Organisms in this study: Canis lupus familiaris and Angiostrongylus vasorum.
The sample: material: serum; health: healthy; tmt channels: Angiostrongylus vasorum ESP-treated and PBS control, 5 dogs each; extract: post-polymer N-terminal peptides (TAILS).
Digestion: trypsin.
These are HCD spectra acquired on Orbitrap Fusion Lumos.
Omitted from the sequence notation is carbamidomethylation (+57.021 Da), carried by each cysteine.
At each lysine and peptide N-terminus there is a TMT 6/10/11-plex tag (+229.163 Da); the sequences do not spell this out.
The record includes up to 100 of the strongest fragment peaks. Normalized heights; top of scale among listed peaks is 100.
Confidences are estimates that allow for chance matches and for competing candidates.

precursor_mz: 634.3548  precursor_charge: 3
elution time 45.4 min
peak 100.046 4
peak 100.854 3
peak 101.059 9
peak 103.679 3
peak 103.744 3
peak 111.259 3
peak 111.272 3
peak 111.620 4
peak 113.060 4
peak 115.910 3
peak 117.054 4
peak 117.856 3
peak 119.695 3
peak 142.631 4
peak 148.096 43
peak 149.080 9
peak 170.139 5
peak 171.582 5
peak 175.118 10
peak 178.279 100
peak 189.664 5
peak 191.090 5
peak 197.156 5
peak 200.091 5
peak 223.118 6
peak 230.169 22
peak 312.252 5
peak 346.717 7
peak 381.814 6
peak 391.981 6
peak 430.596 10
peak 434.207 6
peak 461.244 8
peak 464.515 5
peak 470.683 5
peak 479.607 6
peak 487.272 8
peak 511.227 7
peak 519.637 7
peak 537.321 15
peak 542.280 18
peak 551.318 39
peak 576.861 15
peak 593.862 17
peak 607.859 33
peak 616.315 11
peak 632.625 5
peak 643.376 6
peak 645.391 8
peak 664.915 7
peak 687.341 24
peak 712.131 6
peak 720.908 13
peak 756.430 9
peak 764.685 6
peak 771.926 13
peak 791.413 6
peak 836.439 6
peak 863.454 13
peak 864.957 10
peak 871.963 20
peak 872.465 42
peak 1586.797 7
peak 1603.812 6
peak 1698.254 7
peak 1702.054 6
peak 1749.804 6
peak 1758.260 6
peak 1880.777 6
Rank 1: EGAEQKIPEATNR
Conf.: secure
Formula: C75[13C]8H139N21[15N]2O27 | Matched intensity: 26% | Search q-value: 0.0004 | Precursor neutral mass: 1900.043 Da | Order not shown by the fragments: G2-A3, Q5-K6, P8-E9, T11-N12
Peaks accounted for: 175.118 = y1; 230.169 = cleaved tag; 461.244 = y4; 487.272 = b3; 551.318 = b6(2+); 607.859 = b7(2+); 616.315 = b4; 643.376 = y9(2+); 687.341 = y6; 720.908 = b9(2+); 756.430 = b10(2+); 771.926 = y12(2+)